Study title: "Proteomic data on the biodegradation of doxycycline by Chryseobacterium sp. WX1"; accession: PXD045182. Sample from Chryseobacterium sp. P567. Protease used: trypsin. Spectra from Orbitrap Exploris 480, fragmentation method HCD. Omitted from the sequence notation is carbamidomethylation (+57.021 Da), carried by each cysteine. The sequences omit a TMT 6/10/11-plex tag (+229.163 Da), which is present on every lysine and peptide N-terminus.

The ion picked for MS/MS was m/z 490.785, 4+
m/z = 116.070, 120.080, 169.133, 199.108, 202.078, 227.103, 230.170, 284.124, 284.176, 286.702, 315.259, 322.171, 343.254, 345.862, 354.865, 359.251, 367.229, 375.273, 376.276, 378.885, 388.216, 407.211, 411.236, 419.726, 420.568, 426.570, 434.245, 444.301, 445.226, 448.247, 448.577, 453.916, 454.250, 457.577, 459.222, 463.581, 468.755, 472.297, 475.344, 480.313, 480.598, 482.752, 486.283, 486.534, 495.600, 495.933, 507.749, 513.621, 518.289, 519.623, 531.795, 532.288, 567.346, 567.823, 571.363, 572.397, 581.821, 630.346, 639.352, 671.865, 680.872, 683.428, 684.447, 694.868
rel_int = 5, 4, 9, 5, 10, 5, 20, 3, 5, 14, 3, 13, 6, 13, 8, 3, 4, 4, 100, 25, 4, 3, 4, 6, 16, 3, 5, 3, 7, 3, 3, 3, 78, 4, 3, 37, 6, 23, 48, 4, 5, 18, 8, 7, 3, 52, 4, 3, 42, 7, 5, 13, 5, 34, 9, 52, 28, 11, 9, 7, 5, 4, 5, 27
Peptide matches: {"IEVIQNVVPEPVK plus a calcium ion in place of two protons (+37.947 Da), site not determined": "highly likely, 90%"}
Peak identities:
cleaved tag: 230.170
y3(2+): 286.702
a1: 315.259
b1: 343.254
y1-NH3: 359.251
y1: 376.276
a2: 444.301
b2: 472.297
y2: 475.344
precursor-H2O(4+): 486.283
precursor-H2O(4+) 13C: 486.534
b3: 571.363
y3: 572.397
b4: 684.447